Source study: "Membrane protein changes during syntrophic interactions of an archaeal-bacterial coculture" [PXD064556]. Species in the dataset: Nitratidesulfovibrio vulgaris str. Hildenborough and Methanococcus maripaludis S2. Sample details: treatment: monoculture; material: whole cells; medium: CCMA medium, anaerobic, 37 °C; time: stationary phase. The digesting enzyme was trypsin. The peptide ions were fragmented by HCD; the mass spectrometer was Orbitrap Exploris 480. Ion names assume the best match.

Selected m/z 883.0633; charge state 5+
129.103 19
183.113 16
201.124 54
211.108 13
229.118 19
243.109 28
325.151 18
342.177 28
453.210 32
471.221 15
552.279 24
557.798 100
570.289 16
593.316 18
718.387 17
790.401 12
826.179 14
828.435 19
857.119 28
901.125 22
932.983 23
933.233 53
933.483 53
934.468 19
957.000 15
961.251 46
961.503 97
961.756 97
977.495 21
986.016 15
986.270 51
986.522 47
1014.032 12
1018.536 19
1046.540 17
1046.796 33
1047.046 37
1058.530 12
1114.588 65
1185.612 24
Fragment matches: y6 at 718.387; y10 at 1114.588; y10^2+ at 557.798; y11^2+ +A at 593.316; y15^2+ at 828.435; y21^3+ at 790.401; y25^3+ at 934.468; y26^3+ +E at 977.495; b2 +EV at 229.118; b4 +NQ at 471.221; b5 +V at 570.289; y19-18^2+ at 1047.046; b2-18 at 211.108; b3-18 at 325.151; b4-18 at 453.210; b5-18 at 552.279; a2 at 201.124; internal NQ at 243.109; internal VNQ at 342.177
Candidate: EVNQVISEVLKEIETMSLEEQQAKLDELAPEGLGQKTER
Match probability: 0.45
Close rivals: EVNQVISEVLKEIETMSLEEQQAKLDEIAPEGLGQKTER 0.45